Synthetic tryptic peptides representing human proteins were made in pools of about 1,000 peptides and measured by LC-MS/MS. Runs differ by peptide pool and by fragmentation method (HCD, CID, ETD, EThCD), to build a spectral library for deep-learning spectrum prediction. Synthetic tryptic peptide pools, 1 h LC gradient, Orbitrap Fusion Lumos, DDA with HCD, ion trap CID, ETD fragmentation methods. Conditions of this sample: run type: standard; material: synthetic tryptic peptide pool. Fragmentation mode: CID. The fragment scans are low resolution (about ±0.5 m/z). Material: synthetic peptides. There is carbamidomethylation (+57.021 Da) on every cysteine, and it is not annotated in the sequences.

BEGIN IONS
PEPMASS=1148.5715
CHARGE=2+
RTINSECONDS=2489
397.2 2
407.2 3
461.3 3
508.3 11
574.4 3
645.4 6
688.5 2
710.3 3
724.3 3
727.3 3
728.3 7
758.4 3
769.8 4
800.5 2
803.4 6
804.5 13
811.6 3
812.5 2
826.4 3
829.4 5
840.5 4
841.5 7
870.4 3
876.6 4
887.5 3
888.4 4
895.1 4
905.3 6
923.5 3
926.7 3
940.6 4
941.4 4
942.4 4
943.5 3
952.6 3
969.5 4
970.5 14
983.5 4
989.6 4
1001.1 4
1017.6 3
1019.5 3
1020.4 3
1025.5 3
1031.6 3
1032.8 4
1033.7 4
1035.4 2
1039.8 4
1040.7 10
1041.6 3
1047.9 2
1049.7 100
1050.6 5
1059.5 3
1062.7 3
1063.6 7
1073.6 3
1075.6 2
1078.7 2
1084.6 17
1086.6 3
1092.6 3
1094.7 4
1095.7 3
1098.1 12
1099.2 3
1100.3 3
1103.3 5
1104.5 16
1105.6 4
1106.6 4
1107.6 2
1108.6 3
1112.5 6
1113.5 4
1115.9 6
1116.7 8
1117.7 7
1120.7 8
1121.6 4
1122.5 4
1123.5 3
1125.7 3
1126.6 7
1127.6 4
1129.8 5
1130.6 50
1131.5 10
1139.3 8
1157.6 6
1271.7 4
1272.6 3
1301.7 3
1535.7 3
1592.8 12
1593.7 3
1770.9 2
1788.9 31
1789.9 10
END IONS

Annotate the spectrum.
461.3 → y4+
574.4 → y5+ +L
645.4 → y6+ +A
758.4 → y7+ +L
829.4 → y8+ +A
989.6 → y9+ +C
1157.6 → y11+ +PA
1271.7 → y12+ +N
1535.7 → y14+ +TY
1592.8 → y15+ +G
1788.9 → y17+ +PV
1049.7 → y20++ +PPD
1098.1 → y21++ +P
508.3 → b5+
1025.5 → b10+
1770.9 → y17-H2O+
1040.7 → y20-H2O++
1272.6 → y12+ 13C
1593.7 → y15+ 13C
1789.9 → y17+ 13C

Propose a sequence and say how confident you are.
TPPPDPVGTYNPACALALNEAK
Probability: 99%

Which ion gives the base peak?
The ion observed at m/z 1049.7 is y20++. It represents the last 20 residues (PPDPVGTYNPACALALNEAK), charge 2+.

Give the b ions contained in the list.
b5 and b10.